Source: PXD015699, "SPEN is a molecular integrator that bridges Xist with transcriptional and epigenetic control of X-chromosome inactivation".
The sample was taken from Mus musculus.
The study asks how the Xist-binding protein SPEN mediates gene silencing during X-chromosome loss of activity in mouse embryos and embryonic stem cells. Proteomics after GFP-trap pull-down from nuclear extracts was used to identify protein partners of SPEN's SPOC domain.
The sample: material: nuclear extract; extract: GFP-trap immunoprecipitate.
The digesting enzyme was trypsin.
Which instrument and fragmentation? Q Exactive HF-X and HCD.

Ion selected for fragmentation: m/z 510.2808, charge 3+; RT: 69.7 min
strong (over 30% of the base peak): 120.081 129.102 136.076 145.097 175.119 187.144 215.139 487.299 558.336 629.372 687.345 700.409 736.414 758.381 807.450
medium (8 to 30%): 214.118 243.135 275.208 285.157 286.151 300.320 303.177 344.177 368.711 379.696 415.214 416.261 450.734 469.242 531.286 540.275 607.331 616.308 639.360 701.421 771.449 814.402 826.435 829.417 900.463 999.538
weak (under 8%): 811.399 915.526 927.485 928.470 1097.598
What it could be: {"FPASAAAAAAAAAALQR": "98%"}
Modified residues: none; Calculated mass: 1527.8158 Da; Mass error: +3.1 ppm; Intensity explained: 51%; Cleavages seen: 11 of 16; Residues the ladder does not order: F1-A3, S4-A7
Peak annotations: 175.119 y1, 303.177 y2, 416.261 y3, 487.299 y4, 558.336 y5, 629.372 y6, 700.409 y7, 771.449 y8, 607.331 y14++, 616.308 b7, 687.345 b8, 758.381 b9, 829.417 b10, 900.463 b11, 286.151 y2-NH3, 214.118 int. AAA, 285.157 int. AAAA, 469.242 int. PASAAA, 120.081 imm(F)